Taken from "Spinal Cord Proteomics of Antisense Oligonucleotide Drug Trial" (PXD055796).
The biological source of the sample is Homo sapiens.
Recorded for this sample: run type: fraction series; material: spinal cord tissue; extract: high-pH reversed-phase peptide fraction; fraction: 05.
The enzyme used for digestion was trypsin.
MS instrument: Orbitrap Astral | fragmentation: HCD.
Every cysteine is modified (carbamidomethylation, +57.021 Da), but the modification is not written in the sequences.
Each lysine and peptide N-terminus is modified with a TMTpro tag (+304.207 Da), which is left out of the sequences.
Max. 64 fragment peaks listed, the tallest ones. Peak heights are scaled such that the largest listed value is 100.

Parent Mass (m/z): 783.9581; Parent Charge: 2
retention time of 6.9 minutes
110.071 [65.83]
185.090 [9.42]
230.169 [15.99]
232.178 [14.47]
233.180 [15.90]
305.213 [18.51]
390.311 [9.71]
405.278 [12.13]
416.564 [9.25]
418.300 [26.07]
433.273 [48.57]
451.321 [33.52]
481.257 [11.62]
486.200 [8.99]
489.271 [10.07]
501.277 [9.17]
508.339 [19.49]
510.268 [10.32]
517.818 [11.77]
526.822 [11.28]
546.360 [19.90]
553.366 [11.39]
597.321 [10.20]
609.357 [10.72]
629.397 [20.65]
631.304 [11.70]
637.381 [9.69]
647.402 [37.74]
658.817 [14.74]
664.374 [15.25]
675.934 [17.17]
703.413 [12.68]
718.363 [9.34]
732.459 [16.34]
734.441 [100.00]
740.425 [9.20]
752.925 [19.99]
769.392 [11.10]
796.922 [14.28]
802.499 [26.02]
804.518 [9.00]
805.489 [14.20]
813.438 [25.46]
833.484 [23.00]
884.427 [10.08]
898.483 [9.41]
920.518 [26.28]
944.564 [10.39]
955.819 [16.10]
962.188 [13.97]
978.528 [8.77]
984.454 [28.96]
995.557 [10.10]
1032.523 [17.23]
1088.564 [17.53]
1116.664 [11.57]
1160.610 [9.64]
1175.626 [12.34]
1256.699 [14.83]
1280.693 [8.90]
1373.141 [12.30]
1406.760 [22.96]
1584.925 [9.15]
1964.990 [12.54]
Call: QLTWPEGK
Confidence: high
Modifications: only the fixed ones | Chemical formula: C60[13C]14H117N13[15N]4O19 | Precursor error: -3.0 ppm | Explained intensity: 34% | Cleavages seen: 7 of 7 | Taxon: Homo sapiens | Observed mass: 1565.902 Da | Order not fixed by the main ion series: none
Fragment matches: 451.321 [y1], 508.339 [y2], 637.381 [y3], 734.441 [y4], 920.518 [y5], 433.273 [b1], 546.360 [b2], 647.402 [b3], 833.484 [b4], 629.397 [b3-H2O], 405.278 [a1], 805.489 [a4], 305.213 [whole tag]